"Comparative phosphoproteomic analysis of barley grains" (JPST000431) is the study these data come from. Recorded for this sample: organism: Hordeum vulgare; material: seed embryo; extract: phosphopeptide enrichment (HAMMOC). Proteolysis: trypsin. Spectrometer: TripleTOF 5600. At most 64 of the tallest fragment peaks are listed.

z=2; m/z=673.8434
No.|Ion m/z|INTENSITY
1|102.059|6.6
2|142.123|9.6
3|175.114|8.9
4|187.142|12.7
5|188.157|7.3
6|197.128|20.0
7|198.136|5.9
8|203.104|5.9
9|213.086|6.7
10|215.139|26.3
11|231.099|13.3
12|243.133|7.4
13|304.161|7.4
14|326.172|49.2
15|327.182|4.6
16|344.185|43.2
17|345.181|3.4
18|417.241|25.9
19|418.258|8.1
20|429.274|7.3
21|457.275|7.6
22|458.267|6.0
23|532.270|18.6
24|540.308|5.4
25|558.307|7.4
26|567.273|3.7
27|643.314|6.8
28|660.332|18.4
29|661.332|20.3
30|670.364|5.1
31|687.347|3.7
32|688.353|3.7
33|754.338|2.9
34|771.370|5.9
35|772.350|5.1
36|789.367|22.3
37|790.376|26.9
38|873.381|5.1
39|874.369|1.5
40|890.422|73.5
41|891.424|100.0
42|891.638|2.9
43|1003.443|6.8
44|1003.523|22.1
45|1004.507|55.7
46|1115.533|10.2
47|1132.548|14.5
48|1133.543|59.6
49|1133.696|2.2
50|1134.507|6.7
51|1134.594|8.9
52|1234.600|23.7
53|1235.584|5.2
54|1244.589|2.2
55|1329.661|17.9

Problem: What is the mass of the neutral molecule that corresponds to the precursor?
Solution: 1345.672 Da, the result of (m/z minus 1.00728) times 2.

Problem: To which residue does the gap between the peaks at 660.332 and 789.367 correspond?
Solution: The spacing comes out at 129.035. That corresponds to glutamate (E), residue mass 129.043.

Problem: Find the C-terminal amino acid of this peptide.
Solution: Arginine, i.e. R.

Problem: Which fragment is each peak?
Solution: 890.422 (y7) | 326.172 (b3-H2O) | 344.185 (b3) | 215.139 (b2) | 417.241 (y3) | 789.367 (y6) | 1003.523 (y8) | 197.128 (b2-H2O) | 532.270 (y4) | 660.332 (y5) | 1132.548 (y9) | 231.099 (int(TE)) | 187.142 (a2) | 1115.533 (y9-NH3) | 304.161 (y2) | 243.133 (int(EI)) | 558.307 (b5) | 643.314 (y5-NH3) | 213.086 (int(TE-H2O)) | 203.104 (int(TE-CO)) | 771.370 (y6-H2O) | 540.308 (b5-H2O) | 772.350 (y6-NH3) | 873.381 (y7-NH3) | 687.347 (b6)

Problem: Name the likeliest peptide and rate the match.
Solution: ITEITEQDLER [99%]

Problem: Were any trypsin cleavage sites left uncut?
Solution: None.

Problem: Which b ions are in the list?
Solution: b2, b3, b5 and b6.

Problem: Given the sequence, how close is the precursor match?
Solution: That is an error of -0.2 ppm, since the calculated m/z is 673.8435.